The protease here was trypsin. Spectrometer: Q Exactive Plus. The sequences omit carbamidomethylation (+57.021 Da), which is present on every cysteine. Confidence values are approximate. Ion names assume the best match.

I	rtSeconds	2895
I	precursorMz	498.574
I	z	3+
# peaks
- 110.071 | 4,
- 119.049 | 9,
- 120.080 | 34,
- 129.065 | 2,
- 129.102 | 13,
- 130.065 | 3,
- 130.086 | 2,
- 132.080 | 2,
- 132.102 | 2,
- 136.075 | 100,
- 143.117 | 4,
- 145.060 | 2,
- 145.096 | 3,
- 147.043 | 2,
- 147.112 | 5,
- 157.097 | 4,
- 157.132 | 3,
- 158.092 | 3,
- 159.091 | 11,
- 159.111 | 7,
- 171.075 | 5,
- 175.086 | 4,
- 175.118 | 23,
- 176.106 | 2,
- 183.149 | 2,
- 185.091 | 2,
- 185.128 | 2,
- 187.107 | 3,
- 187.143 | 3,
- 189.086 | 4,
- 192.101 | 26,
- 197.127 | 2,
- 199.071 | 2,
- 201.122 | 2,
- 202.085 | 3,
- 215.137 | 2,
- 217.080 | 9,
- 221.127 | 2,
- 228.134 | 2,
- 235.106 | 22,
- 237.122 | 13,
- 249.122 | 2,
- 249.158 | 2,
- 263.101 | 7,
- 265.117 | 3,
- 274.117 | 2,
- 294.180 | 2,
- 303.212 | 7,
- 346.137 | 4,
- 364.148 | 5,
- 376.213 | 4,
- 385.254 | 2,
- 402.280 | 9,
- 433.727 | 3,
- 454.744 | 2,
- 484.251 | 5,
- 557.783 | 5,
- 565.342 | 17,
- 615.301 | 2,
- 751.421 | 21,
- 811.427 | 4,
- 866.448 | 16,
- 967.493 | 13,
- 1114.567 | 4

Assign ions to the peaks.
175.12	y1 +R
303.21	y2 +K
402.28	y3 +V
565.34	y4 +Y
751.42	y5 +W
376.21	y5^2
866.45	y6 +D
433.73	y6^2
967.49	y7 +T
484.25	y7^2
1114.57	y8 +F
557.78	y8^2
615.30	y9^2 +D
265.12	b2 +YT
158.09	y1-NH3
385.25	y3-NH3
237.12	a2
189.09	internal-TD-CO
199.07	internal-TD-H2O
217.08	internal-TD
221.13	internal-FT-CO
235.11	internal-DF-CO
249.12	internal-FT
263.10	internal-DF
346.14	internal-TDF-H2O
364.15	internal-TDF
120.08	imm F
136.08	imm Y
159.09	imm W

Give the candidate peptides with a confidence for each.
YTDFTDWYVKR, probability 99%